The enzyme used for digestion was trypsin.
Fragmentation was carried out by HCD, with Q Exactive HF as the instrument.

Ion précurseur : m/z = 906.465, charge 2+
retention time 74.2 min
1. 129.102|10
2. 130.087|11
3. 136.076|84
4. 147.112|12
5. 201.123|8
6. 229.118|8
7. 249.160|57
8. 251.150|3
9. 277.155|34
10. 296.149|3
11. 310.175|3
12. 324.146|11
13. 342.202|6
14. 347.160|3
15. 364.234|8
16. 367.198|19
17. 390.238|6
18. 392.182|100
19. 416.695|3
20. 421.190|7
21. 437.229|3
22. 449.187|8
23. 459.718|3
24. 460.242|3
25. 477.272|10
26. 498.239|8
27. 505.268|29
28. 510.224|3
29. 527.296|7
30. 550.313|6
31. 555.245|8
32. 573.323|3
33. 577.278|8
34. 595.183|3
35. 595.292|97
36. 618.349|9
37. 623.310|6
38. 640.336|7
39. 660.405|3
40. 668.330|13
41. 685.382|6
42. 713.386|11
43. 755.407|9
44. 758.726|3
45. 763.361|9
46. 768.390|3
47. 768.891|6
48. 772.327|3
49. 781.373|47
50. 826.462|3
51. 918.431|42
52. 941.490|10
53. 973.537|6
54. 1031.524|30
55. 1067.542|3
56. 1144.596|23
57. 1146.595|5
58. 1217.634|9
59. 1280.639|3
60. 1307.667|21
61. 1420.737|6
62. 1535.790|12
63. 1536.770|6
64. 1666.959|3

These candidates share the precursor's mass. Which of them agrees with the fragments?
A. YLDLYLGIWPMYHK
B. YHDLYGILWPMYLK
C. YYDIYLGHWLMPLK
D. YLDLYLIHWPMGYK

Selected: D, YLDLYLIHWPMGYK.

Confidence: very strong, 99%
What each peak is:
392.182  b3+
595.292  y5+
136.076  immonium Y
249.160  a2+
781.373  y6+
918.431  y7+
277.155  b2+
1031.524  y8+
505.268  b4+
1144.596  y9+
1307.667  y10+
367.198  y3+
668.330  b5+
147.112  y1+
1535.790  y12+
324.146  internal HW
130.087  y1-NH3+
477.272  a4+
129.102  y1-H2O+
1217.634  b9+
229.118  internal LD
364.234  internal LIH
449.187  internal PMGY
498.239  y4+
201.123  internal LD-CO
640.336  a5+
527.296  internal YLIH
342.202  internal LDL
1420.737  y11+
550.313  internal LIHW
390.238  internal LYL
251.150  internal IH
296.149  internal HW-CO
768.390  y12++
310.175  y2+
459.718  y7++
437.229  internal IHW